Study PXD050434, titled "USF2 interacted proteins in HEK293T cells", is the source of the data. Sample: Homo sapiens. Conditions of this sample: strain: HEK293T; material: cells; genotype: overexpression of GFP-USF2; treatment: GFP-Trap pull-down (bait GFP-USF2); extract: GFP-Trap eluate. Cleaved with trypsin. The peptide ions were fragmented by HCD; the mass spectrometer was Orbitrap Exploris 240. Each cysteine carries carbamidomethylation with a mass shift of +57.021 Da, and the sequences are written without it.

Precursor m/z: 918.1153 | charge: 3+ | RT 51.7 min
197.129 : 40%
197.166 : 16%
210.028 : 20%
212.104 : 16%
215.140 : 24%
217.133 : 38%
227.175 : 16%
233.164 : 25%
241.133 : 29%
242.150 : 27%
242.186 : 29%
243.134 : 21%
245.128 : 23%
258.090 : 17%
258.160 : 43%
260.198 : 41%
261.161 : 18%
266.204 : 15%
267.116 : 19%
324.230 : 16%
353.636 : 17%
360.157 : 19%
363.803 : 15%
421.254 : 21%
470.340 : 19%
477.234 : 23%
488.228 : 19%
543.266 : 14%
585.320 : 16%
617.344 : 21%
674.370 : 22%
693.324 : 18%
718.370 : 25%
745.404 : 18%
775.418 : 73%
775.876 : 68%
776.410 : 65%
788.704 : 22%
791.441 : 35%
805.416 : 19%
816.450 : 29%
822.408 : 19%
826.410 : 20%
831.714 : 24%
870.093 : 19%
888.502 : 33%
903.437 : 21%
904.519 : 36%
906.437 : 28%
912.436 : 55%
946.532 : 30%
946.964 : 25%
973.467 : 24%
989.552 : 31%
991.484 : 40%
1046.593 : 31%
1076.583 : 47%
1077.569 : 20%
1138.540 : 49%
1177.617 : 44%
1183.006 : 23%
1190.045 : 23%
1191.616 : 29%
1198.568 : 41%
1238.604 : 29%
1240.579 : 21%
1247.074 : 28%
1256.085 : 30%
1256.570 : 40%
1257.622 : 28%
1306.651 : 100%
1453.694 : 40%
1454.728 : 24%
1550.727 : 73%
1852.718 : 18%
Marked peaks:
- y2, 260.20
- y5, 617.34
- y6, 745.40
- y7, 816.45
- y14++, 826.41
- y16++, 946.96
- y21++, 1198.57
- y22++, 1256.09
- b2, 242.19
- b9, 973.47
- b22++, 1247.07
- y21-NH3++, 1190.05
- prec-NH3+++, 912.44
Match: KLDGETTDLQDQIAELQAQIDELK and a potassium ion in place of a proton (+37.956 Da), position not fixed by the fragments [0.40]; something unlisted [0.60]
Observed mass: 2751.324 Da